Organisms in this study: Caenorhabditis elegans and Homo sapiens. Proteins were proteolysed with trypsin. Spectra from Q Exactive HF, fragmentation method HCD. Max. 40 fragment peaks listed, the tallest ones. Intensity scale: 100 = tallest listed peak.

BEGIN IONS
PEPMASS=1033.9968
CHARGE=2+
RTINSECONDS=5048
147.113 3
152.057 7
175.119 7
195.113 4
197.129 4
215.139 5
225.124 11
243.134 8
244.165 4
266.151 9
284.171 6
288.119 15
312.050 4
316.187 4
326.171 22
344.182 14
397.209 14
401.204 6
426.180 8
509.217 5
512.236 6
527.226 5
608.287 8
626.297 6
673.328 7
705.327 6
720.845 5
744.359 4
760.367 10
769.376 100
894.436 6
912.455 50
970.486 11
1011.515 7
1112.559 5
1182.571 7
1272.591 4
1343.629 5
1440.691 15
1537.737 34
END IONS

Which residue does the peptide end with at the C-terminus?
Residue: lysine (K).

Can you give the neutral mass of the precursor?
With 1.00728 as the proton mass, (m/z − 1.00728) × 2 = 2065.979 Da.

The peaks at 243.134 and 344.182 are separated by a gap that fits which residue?
Gap 101.048: threonine (T), residue mass 101.048.

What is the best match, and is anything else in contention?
{"(+42.01)-SLTADPPAC(+57.02)TVPAAGGSSTHK": "99%"}

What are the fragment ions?
y16²⁺	769.38
y10	912.46
y16	1537.74
b3-H2O	326.17
internal TAD	288.12
y15	1440.69
b4-H2O	397.21
b3	344.18
b2-H2O	225.12
y16-H2O²⁺	760.37
internal PPA	266.15
b2	243.13
internal PPAC(+57.02)	426.18
y7	673.33
y11	1011.52
y10-H2O	894.44
internal PPAC(+57.02)TV	626.30
y2	284.17
b5-H2O	512.24
internal LTAD	401.20
y12	1112.56
a2	215.14
internal PPAC(+57.02)T	527.23
y14	1343.63
y15²⁺	720.85
a3	316.19
y13	1272.59
y8	744.36
internal VP	197.13
internal PP	195.11
y1	147.11

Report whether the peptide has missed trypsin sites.
Missed cleavages: none.

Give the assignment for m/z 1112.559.
The peak at m/z 1112.559 is assigned to y12, which represents the last 12 residues (TVPAAGGSSTHK), charge 1+.

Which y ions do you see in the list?
y1, y2, y7, y8, y10, y11, y12, y13, y14, y15 and y16.

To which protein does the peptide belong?
Sperm-specific class P protein 10 (ssp-10, Q21289, Caenorhabditis elegans), residues 2 to 22 (shared; other genes: 2).